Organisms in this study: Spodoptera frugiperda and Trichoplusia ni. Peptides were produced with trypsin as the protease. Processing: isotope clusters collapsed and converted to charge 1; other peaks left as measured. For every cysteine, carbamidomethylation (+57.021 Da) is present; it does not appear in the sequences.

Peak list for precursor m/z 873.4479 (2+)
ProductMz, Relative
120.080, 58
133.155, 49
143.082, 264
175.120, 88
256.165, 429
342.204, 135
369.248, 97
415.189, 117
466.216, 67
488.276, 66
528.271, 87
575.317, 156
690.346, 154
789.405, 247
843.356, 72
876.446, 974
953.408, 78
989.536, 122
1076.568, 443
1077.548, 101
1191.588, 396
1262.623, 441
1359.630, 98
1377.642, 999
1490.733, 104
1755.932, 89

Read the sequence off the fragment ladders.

The precursor m/z of 873.4479 at charge 2+ translates to a neutral mass of 1744.881 Da.

y ions in order from the C-terminus, measured from water plus a proton (19.018):
y1 175.120: +156.102 = R
y? 488.276: +313.156 = a gap, left open
y? 575.317: +87.041 = S
y? 690.346: +115.029 = D
y? 789.405: +99.059 = V
y? 876.446: +87.041 = S
y? 989.536: +113.090 = L/I
y? 1076.568: +87.032 = S
y? 1191.588: +115.020 = D
y? 1262.623: +71.035 = A
y? 1377.642: +115.019 = D
y? 1490.733: +113.091 = L/I
The last y ion falls 255.16 short of MH+, which corresponds to a gap that could be R + V

Series: b; read from: N-terminus; start: a proton (1.007):
b? 143.082: +142.075 = maybe A + A
b? 256.165: +113.083 = L/I
b? 369.248: +113.083 = L/I

Result: {142.075}LLDADSLSVDS{313.156}R, incomplete where a mass is shown. L = Leu or Ile.

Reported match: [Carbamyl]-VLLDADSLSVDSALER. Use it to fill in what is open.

[Carbamyl]-V accounts for the 142.075 gap (calc. 142.074).
ALE accounts for the 313.156 gap (calc. 313.164).
Peptide mass: 1744.884 Da (calculated).

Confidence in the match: 0.85
Explained peaks: 175.120 -> y1, 488.276 -> y4, 575.317 -> y5, 690.346 -> y6, 789.405 -> y7, 876.446 -> y8, 989.536 -> y9, 1076.568 -> y10, 1191.588 -> y11, 1262.623 -> y12, 1377.642 -> y13, 1490.733 -> y14, 143.082 -> b1, 256.165 -> b2, 369.248 -> b3, 1359.630 -> y13-H2O, 342.204 -> int(LLD)